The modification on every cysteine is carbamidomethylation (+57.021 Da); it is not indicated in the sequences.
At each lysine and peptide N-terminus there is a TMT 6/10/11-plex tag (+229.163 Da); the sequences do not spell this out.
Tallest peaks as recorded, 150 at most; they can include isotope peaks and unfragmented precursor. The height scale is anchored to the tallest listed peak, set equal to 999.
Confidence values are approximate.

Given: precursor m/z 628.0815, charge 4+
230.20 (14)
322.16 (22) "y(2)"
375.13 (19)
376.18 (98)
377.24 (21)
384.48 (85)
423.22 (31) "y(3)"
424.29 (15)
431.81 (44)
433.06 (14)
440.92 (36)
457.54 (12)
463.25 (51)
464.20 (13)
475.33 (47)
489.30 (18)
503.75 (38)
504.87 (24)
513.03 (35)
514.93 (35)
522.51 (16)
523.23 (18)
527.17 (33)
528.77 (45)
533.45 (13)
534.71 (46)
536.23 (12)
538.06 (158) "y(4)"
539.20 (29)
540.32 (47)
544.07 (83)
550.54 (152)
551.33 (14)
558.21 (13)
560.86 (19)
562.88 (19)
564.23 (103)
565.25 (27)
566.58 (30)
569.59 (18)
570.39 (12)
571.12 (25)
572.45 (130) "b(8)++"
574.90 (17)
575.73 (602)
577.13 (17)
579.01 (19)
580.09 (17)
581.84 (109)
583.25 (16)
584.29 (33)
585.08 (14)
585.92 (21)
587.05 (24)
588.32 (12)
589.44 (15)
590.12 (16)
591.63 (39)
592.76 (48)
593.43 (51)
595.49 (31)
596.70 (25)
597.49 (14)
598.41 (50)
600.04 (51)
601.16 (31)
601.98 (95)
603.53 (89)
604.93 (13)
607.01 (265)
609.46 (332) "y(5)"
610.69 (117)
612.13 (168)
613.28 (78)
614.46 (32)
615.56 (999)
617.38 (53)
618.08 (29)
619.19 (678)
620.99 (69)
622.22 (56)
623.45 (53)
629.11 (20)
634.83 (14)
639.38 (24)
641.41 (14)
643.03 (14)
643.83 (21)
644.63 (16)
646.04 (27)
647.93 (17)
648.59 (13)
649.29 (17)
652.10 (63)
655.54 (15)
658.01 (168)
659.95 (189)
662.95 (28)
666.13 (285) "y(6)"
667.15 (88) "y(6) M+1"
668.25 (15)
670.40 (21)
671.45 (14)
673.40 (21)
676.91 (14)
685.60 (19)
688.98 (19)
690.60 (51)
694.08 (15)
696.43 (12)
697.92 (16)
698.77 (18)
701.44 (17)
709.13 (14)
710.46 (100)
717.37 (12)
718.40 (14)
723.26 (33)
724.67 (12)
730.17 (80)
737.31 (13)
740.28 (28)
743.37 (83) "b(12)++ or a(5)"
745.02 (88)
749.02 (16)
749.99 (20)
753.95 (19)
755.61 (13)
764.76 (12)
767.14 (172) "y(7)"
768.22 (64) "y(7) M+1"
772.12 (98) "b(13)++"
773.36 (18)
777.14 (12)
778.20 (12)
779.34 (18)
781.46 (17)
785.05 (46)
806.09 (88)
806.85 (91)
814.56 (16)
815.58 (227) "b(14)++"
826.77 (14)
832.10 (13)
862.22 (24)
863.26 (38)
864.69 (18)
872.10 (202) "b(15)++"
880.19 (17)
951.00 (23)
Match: RGITNLCVIGGDGSLTGADTFR
Estimated probability: 0.99
Molecular formula: C103[13C]4H178N31[15N]O35S
Share of listed intensity explained: 21%
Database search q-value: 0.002
From protein: ATP-dependent 6-phosphofructokinase, muscle type (Pfkm, P47857)
Residues: 108-129
Precursor neutral mass: 2508.297 Da
Residues the ladder does not order: R1-V8, I9-G13, F21-R22

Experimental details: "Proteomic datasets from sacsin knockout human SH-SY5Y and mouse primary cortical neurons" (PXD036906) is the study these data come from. The sample originates from Mus musculus. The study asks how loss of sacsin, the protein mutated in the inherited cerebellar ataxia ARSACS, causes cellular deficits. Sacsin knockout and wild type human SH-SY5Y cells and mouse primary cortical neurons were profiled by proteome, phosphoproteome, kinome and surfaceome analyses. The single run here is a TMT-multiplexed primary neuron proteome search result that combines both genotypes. Proteins were digested with trypsin. Peptides were fragmented with CID. Fragment masses are of low resolution, good to about 0.5 m/z.